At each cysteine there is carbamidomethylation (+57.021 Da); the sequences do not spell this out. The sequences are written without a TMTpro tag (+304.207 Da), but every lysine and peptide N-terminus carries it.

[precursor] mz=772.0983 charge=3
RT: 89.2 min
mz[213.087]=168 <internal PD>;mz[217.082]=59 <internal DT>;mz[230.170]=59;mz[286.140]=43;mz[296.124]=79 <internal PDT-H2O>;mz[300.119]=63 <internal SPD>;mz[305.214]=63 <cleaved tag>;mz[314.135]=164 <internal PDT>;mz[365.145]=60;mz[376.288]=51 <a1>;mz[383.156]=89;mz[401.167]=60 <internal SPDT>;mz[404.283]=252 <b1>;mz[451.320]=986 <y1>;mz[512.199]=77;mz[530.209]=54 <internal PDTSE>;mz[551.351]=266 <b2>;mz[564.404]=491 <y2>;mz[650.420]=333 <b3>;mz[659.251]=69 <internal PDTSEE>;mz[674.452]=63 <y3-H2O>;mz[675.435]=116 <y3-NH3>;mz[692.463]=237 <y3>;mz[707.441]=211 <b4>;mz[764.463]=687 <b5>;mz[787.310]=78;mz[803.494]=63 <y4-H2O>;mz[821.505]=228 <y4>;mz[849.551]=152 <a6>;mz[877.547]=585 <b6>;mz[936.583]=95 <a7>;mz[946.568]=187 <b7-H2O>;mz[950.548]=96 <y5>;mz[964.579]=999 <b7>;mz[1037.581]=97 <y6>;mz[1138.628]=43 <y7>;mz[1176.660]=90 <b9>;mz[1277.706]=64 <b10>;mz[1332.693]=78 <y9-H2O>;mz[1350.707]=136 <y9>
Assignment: VFVGGLSPDTSEEQIK (99%)
Modified residues: only the fixed ones
Precursor error: +0.8 ppm
Share of listed intensity explained: 95%
Bond coverage: 14 of 15
Observed mass: 2313.273 Da
Residues the ladder does not order: P8-D9

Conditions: Species of origin: Rattus norvegicus. The sample: material: hippocampus; time: young adult (8 weeks old at start); tmt mix: ethanol gavage and water gavage rats; fraction: 4. Proteolysis: trypsin. The instrument in this experiment was Q Exactive HF.